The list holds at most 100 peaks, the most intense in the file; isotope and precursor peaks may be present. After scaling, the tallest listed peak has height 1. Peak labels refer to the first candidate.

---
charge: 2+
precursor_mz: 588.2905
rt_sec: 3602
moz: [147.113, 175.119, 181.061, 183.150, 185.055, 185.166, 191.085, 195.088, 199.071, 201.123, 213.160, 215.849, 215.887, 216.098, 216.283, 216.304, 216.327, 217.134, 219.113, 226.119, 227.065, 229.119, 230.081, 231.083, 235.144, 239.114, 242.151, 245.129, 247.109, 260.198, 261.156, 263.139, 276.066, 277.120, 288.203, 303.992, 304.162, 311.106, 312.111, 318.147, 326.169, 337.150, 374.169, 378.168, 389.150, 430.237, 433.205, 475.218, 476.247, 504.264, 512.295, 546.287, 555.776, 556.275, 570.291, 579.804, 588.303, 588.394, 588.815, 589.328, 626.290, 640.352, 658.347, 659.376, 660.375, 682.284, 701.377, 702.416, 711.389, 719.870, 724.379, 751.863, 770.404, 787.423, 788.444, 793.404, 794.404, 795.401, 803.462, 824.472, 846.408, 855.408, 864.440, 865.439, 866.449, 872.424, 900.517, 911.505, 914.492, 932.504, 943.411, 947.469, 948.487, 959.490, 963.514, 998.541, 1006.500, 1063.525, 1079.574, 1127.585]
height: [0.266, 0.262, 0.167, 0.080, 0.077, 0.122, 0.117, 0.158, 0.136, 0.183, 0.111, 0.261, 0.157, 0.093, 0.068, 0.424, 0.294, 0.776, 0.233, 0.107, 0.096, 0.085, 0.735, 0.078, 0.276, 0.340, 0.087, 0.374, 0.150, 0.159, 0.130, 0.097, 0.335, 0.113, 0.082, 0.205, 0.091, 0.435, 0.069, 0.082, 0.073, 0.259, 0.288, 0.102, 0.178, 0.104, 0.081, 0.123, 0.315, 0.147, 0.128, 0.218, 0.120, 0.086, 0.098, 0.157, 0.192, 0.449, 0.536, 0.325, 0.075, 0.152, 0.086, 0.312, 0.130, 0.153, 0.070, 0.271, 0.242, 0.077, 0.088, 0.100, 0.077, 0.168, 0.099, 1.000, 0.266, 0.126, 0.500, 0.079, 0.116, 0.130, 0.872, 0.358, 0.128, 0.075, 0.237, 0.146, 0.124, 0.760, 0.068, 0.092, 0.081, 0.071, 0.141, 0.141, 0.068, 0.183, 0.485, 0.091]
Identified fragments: 175.119: y1, 276.066: b2, 304.162: y2, 389.150: b3, 433.205: y3, 546.287: y4, 659.376: y5, 660.375: y5 13C, 770.404: y6-NH3, 787.423: y6, 872.424: b7, 900.517: y7
Possible peptides:
  C(cam)DLQLLEER, good, 90%
PTMs: carbamidomethylation on C1
Molecular formula: C48H82N14O18S
Calculated monoisotopic mass: 1174.5652 Da
Error: +1.0 ppm
Share of listed intensity explained: 11%
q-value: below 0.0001
Stretches of unproven order: C1-D2
Likely interfering peptide: YVDLM(ox)ESSIAQSIHR/3 at m/z 588.96, with 263.139: b2, 378.168: b3, 512.295: y4, 640.352: y5, 711.389: y6, 824.472: y7, 911.505: y8, 998.541: y9, 1127.585: y10

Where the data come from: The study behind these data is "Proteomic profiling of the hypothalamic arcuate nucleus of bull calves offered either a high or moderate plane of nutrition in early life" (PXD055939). Species sampled: Bos taurus. The peptides result from digestion with trypsin. The measurements used Q Exactive HF as the mass spectrometer and HCD for fragmentation.